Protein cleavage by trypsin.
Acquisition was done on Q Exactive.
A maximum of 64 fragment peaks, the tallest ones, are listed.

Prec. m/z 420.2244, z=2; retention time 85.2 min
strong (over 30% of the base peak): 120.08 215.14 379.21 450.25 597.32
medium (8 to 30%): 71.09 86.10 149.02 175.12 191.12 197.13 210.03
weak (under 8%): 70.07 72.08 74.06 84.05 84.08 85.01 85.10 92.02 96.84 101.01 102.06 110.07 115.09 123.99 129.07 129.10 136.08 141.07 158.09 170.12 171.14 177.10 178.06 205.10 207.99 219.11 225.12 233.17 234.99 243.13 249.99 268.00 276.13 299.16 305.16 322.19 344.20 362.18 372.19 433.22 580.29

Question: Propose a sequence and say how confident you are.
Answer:
1. ELFAGFR	99%

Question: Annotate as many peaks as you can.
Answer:
* 84.05 = immonium E-H2O
* 86.10 = immonium L/I
* 102.06 = a1
* 120.08 = immonium F
* 129.07 = int. AG
* 158.09 = y1-NH3
* 175.12 = y1
* 177.10 = int. GF-CO
* 191.12 = int. FA-CO
* 205.10 = int. GF
* 215.14 = a2
* 219.11 = int. FA
* 225.12 = b2-H2O
* 243.13 = b2
* 276.13 = int. FAG
* 299.16 = y5++
* 305.16 = y2-NH3
* 322.19 = y2
* 362.18 = y3-NH3
* 372.19 = b3-H2O
* 379.21 = y3
* 433.22 = y4-NH3
* 450.25 = y4
* 580.29 = y5-NH3
* 597.32 = y5

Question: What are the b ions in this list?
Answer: b2.